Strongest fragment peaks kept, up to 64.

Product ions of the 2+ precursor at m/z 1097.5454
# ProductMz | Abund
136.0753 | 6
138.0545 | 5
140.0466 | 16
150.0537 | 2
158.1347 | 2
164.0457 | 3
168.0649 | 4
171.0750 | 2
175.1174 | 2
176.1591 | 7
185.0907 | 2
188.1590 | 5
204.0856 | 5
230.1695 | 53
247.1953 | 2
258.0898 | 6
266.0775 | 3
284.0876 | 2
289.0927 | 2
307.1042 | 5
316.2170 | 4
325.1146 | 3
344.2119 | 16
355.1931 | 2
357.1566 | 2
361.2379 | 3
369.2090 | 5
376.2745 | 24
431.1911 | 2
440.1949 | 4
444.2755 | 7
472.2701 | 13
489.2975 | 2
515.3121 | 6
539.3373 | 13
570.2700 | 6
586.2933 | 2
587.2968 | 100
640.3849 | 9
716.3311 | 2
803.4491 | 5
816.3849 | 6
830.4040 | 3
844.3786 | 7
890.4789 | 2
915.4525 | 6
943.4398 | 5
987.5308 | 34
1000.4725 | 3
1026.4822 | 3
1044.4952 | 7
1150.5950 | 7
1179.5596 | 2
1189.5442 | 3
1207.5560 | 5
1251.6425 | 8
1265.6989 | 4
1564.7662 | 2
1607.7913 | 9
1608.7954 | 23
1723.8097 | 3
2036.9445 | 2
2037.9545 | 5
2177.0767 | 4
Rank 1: [TMT6plex]-NQDPC[Carbamidomethyl]VTYPSYTYK[TMT6plex], near certain, 99%
Modified residues: a TMT 6/10/11-plex tag on the N-terminus, carbamidomethylation on C5 and a TMT 6/10/11-plex tag on K14; Precursor error: -2.5 ppm; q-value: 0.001; Precursor neutral mass: 2193.076 Da; Termini: one end was not made by the enzyme; Stretches of unproven order: P4-C5
Matched peaks:
- imm Y, 136.0753
- int. PS, 185.0907
- intact tag, 230.1695
- int. PC[Carbamidomethyl], 258.0898
- a1, 316.2170
- b1, 344.2119
- int. PC[Carbamidomethyl]V, 357.1566
- y1, 376.2745
- a2, 444.2755
- b2, 472.2701
- y2, 539.3373
- b3-NH3, 570.2700
- b3, 587.2968
- y3, 640.3849
- y4, 803.4491
- a5, 816.3849
- b5, 844.3786
- y5, 890.4789
- a6, 915.4525
- b6, 943.4398
- y6, 987.5308
- b7-H2O, 1026.4822
- b7, 1044.4952
- y7, 1150.5950
- a8, 1179.5596
- b8-H2O, 1189.5442
- b8, 1207.5560
- y8, 1251.6425
- y11, 1607.7913

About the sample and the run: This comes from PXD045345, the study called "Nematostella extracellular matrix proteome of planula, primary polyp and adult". Material from Nematostella vectensis was analysed. Conditions of this sample: material: decellularized mesoglea (extracellular matrix). Digestion was done with trypsin. Data acquired on Q Exactive.